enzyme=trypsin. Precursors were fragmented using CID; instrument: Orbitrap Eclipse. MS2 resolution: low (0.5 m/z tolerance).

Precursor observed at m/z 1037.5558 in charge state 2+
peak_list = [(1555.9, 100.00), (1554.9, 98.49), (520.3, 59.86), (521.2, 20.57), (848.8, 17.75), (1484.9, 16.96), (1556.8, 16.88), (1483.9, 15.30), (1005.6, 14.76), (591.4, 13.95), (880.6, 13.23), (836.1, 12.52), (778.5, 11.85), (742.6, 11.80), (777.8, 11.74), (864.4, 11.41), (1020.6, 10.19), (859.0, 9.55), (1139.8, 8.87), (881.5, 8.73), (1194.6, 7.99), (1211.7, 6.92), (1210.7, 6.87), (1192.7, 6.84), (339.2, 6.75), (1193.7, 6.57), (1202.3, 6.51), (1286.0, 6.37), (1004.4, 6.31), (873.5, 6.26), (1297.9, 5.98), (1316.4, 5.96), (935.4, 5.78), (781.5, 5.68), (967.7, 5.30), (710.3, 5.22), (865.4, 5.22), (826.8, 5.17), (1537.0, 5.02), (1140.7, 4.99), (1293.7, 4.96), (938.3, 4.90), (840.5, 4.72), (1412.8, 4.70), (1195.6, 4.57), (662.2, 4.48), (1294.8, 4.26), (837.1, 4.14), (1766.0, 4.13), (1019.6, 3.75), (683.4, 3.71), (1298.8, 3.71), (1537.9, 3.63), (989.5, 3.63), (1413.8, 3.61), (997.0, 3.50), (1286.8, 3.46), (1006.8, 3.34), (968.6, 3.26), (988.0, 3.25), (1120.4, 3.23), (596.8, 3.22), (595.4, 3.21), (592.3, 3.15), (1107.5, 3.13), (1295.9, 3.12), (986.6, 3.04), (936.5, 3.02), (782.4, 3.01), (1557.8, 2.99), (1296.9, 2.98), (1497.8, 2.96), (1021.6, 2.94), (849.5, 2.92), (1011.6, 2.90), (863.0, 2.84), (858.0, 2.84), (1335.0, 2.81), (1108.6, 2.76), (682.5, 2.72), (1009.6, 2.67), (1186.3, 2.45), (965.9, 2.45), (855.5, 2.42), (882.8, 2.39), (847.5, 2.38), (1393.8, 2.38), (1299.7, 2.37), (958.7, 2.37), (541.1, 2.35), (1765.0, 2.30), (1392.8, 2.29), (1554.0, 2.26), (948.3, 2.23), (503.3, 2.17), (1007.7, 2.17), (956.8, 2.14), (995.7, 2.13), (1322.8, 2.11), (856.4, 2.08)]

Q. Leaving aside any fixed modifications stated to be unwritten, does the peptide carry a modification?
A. Reportable modification: yes; a TMTpro tag on the N-terminus.

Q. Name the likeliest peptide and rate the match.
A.
1) [TMTpro]-YTIVVSATASDAAPLQY [0.99]

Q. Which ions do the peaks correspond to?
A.
y4	520.3
y5	591.4
y8	864.4
y9	935.4
y11	1107.5
y12	1194.6
y13	1293.7
y14	1392.8
b3	682.5
b4	781.5
b5	880.6
b6	967.7
b8	1139.8
b9	1210.7
b10	1297.9
b11	1412.8
b12	1483.9
b13	1554.9
b15	1765.0
y4-NH3	503.3
y10-NH3	1019.6
b7-H2O	1020.6
b9-H2O	1192.7
b13-H2O	1537.0
y4 isotope	521.2
y5 isotope	592.3
b4 isotope	782.4
y8 isotope	865.4
b5 isotope	881.5
y9 isotope	936.5
b6 isotope	968.6
b7-H2O isotope	1021.6
y11 isotope	1108.6
b8 isotope	1140.7
y12 isotope	1195.6
y13 isotope	1294.8
b10 isotope	1298.8
y14 isotope	1393.8
b11 isotope	1413.8
b12 isotope	1484.9
b13-H2O isotope	1537.9
b13 isotope	1555.9

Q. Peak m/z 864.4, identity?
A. That peak, m/z 864.4, is y8: the last 8 residues (SDAAPLQY), charge 1+.

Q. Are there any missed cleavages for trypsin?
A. No missed sites.

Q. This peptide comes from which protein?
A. ATP synthase F(1) complex subunit alpha, mitochondrial (ATP5F1A, P25705), residues 271 to 287.